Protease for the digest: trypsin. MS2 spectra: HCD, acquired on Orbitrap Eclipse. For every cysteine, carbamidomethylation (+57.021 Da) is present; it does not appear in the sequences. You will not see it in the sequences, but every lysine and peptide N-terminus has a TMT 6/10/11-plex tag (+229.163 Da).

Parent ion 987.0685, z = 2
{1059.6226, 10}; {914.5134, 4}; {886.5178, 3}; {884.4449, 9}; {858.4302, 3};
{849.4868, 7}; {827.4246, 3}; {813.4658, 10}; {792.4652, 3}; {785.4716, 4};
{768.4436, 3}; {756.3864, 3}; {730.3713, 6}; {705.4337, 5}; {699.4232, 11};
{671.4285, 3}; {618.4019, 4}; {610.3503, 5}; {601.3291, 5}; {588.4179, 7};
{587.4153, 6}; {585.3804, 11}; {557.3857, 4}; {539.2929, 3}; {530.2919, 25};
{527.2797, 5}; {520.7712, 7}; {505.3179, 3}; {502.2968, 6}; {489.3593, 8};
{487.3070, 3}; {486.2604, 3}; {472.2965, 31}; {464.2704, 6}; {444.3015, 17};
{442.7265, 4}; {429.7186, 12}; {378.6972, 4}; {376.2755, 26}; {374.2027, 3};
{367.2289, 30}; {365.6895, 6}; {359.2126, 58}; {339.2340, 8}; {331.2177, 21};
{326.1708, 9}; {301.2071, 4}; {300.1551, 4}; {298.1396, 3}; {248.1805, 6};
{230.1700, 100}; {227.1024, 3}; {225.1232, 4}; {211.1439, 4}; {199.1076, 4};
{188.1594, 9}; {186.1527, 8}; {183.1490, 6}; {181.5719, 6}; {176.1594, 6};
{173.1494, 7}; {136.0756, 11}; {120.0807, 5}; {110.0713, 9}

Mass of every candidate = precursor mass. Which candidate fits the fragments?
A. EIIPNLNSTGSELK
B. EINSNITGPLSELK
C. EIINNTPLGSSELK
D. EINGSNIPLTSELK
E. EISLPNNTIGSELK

C (EIINNTPLGSSELK). For the b and y ions, the match counts are 7 for A, 6 for B, 13 for C, 6 for D and 6 for E.

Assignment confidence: very high
Annotation: 230.1700 [whole tag] | 331.2177 [a1] | 359.2126 [b1] | 376.2755 [y1] | 444.3015 [a2] | 472.2965 [b2] | 489.3593 [y2] | 557.3857 [a3] | 585.3804 [b3] | 618.4019 [y3] | 671.4285 [a4] | 699.4232 [b4] | 705.4337 [y4] | 785.4716 [a5] | 792.4652 [y5] | 813.4658 [b5] | 849.4868 [y6] | 886.5178 [a6] | 914.5134 [b6] | 1059.6226 [y8]